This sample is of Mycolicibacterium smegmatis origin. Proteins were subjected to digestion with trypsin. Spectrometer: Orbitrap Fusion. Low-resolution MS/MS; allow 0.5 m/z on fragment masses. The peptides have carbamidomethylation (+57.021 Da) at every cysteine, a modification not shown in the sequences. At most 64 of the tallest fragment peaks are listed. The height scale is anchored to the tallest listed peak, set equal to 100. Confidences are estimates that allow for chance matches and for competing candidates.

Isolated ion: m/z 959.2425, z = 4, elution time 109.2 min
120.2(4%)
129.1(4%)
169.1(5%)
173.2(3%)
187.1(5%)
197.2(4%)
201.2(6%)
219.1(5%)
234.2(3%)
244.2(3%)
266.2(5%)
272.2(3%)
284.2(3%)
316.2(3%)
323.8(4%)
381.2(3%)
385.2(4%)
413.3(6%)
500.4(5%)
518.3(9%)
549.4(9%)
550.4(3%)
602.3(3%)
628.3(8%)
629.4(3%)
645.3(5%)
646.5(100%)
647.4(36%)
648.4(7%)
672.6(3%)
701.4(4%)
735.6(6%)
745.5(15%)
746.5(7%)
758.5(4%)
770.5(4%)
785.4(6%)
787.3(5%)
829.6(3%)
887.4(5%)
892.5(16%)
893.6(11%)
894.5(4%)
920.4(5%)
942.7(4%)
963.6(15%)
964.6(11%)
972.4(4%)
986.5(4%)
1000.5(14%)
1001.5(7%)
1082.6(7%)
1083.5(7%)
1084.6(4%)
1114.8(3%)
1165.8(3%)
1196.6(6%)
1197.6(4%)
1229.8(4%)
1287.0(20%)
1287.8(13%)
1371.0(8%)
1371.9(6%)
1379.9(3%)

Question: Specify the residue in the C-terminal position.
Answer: K (lysine).

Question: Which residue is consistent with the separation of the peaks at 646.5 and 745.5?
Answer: The spacing of 99.0 matches valine (V), whose residue mass is 99.1.

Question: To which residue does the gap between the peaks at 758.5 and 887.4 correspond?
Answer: The separation is 128.9, consistent with glutamate (E) at residue mass 129.0.

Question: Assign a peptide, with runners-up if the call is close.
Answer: DKDGNDIELPVFGSVAEAIKETGADVSIAFVPPAFSK
Certainty: very high, 99%
Also possible: none

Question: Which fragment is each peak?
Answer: 234.2 is y2; 381.2 is y3; 549.4 is y5; 646.5 is y6; 745.5 is y7; 892.5 is y8; 963.6 is y9; 244.2 is b2; 645.3 is b6; 758.5 is b7; 887.4 is b8; 1000.5 is b9; 1196.6 is b11; 672.6 is b12++; 829.6 is b16++; 1114.8 is b21++; 1287.0 is b25++; 1379.9 is b27++; 129.1 is y1-H2O; 628.3 is b6-NH3 or y6-H2O; 1371.0 is b27-H2O++ or b27-NH3++; 120.2 is imm. F; 550.4 is y5 isotope; 647.4 is y6 isotope; 746.5 is y7 isotope; 893.6 is y8 isotope; 964.6 is y9 isotope; 1001.5 is b9 isotope; 1197.6 is b11 isotope

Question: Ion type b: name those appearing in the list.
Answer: b2, b6, b7, b8, b9, b11, b12, b16, b21, b25 and b27.